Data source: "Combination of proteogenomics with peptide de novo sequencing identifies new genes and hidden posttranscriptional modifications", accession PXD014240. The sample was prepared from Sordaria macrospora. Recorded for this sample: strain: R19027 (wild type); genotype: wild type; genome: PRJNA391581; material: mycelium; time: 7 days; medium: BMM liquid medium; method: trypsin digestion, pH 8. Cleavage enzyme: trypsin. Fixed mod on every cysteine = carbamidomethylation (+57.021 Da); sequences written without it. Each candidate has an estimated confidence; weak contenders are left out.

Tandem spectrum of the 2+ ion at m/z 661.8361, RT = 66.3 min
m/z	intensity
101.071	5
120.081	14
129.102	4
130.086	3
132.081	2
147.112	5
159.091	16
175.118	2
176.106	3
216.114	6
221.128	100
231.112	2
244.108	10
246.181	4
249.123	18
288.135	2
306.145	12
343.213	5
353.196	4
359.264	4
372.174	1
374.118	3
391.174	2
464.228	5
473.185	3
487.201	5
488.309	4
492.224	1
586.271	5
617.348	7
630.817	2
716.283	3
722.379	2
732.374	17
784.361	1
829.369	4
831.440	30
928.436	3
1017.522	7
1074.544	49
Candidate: TFGWVDEELVK
How sure: 99%
Mods: none
Molecular formula: C62H91N13O19
Monoisotopic mass: 1321.6554 Da
Mass error: +1.7 ppm
Share of listed intensity explained: 89%
Bonds covered: 9 of 10
Species: Sordaria macrospora
Cleavage: one end was not made by the enzyme
Stretches of unproven order: T1-F2
Peak annotations:
120.08 → imm(F)
129.10 → y1-H2O
130.09 → y1-NH3
147.11 → y1
159.09 → imm(W)
216.11 → int. GW-CO
221.13 → a2
231.11 → b2-H2O
244.11 → int. GW
246.18 → y2
249.12 → b2
288.14 → b3-H2O
306.15 → b3
359.26 → y3
372.17 → int. EEL
374.12 → int. DEE
391.17 → int. FGW
464.23 → a4
473.19 → int. VDEE
487.20 → int. DEEL
488.31 → y4
492.22 → b4
617.35 → y5
732.37 → y6
831.44 → y7
1017.52 → y8
1074.54 → y9